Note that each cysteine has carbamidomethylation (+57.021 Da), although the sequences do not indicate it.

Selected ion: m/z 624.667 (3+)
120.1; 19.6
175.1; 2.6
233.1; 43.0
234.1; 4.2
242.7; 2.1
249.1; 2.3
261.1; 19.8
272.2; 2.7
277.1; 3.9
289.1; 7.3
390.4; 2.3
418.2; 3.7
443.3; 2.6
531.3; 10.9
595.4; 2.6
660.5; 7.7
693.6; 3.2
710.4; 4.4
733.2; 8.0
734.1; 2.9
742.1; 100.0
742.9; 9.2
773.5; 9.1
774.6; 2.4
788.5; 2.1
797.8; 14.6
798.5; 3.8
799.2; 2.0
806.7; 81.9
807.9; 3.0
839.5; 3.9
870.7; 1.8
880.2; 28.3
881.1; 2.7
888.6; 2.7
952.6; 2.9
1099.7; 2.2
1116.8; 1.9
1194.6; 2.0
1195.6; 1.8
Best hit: LFEPLRLDDLELENR - 0.99
Modified residues: none | Elemental formula: C83H134N22O27 | Explained intensity: 86% | Bond coverage: 11 of 14 | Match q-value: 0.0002 | Measured neutral mass: 1870.979 Da
Fragment annotation: 742.1 -> y(12)++ | 806.7 -> y(13)++ | 233.1 -> a(2) | 880.2 -> y(14)++ | 261.1 -> b(2) | 120.1 -> Imm-F | 797.8 -> y(13)-H2O++ or y(13)-NH3++ | 531.3 -> y(4) | 773.5 -> y(6) | 733.2 -> y(12)-H2O++ | 660.5 -> y(5) | 289.1 -> y(2) | 418.2 -> y(3) | 693.6 -> y(11)++ | 272.2 -> y(2)-NH3 | 888.6 -> y(7) | 175.1 -> y(1) | 774.6 -> y(6) isotope | 390.4 -> b(3) | 1099.7 -> b(9) | 1194.6 -> b(10)-H2O

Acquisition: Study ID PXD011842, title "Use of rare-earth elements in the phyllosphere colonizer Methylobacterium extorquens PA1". Species sampled: Methylorubrum extorquens PA1. Experimental condition: strain: PA1; material: bacterial cells. Protease used: trypsin. Spectra from Orbitrap Fusion, fragmentation method HCD. MS2 resolution: low (0.5 m/z tolerance).